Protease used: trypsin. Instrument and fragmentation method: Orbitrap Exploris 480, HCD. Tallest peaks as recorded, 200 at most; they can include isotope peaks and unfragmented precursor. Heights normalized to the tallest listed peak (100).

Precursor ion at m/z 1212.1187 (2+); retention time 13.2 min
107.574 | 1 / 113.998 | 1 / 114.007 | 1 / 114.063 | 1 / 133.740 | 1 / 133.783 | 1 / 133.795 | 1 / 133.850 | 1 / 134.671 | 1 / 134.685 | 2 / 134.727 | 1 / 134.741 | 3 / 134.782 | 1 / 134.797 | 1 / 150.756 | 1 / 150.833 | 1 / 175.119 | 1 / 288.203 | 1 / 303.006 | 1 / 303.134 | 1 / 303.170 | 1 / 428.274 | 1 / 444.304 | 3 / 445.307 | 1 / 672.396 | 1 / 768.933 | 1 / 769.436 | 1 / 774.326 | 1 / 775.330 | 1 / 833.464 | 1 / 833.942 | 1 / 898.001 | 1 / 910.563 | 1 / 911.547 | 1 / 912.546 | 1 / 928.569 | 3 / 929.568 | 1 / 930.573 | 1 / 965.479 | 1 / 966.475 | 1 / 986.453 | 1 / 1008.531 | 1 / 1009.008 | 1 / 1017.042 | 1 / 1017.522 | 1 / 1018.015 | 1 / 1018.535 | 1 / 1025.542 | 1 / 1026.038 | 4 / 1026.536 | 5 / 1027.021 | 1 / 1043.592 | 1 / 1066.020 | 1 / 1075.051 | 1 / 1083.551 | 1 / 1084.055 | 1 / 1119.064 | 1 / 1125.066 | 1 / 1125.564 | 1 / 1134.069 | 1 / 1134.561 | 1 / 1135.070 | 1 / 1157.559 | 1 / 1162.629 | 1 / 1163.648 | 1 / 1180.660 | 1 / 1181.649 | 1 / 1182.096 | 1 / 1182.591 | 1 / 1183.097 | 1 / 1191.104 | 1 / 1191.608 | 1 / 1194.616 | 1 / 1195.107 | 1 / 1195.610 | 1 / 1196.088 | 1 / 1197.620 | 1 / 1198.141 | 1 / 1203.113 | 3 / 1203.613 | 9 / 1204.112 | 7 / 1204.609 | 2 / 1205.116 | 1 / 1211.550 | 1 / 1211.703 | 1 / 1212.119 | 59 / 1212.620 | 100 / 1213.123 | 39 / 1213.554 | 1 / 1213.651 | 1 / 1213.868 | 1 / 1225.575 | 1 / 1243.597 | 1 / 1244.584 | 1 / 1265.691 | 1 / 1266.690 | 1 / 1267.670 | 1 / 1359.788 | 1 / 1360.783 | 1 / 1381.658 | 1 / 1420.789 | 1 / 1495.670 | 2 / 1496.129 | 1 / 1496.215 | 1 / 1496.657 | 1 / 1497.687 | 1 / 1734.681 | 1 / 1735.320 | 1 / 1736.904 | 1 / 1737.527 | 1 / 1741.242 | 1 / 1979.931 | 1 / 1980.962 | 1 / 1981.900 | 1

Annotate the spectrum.
y1 +R = 175.119; y2 +L = 288.203; y3 +R = 444.304; y7 = 928.569; y8 +D = 1043.592; y9 +H = 1180.660; y12(2+) +VKE = 768.933; y13(2+) +E = 833.464; y16(2+) +QQE = 1026.038; y17(2+) +D = 1083.551; y18(2+) +A = 1119.064; b9 = 986.453; b11 +KE = 1243.597; b13 +HD = 1495.670; b17 = 1979.931; b19(2+) +RL = 1125.066; y7-H2O = 910.563; y7-NH3 = 911.547; y9-H2O = 1162.629; y9-NH3 = 1163.648; y11-NH3 = 1420.789; y16-H2O(2+) = 1017.042; y16-NH3(2+) = 1017.522; y17-NH3(2+) = 1075.051; b11-H2O = 1225.575; precursor-H2O(2+) = 1203.113; precursor-NH3(2+) = 1203.613; precursor(2+) = 1212.119; y3 isotope = 445.307; y12(2+) isotope = 769.436; y7-NH3 isotope = 912.546; y7 isotope = 929.568; y7 2nd isotope = 930.573; y16-NH3(2+) isotope = 1018.015; y16(2+) isotope = 1026.536; y17(2+) isotope = 1084.055; b19(2+) isotope = 1125.564; precursor-NH3(2+) isotope = 1204.112; precursor-NH3(2+) 2nd isotope = 1204.609; precursor-NH3(2+) 3rd isotope = 1205.116; precursor(2+) isotope = 1212.620; precursor(2+) 2nd isotope = 1213.123

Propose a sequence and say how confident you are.
#1 SVADQQEEVKEHDQKIDRLR - 99%

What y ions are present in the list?
y1, y2, y3, y7, y8, y9, y12, y13, y16, y17 and y18.

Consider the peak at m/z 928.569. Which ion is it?
The m/z 928.569 peak is y7, meaning the last 7 residues (QKIDRLR), charge 1+.

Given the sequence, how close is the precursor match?
Expected m/z 1212.1173; deviation +1.1 ppm.

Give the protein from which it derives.
Chromosome partition protein Smc (Amuc_0706, B2UQ08), residues 96 to 115.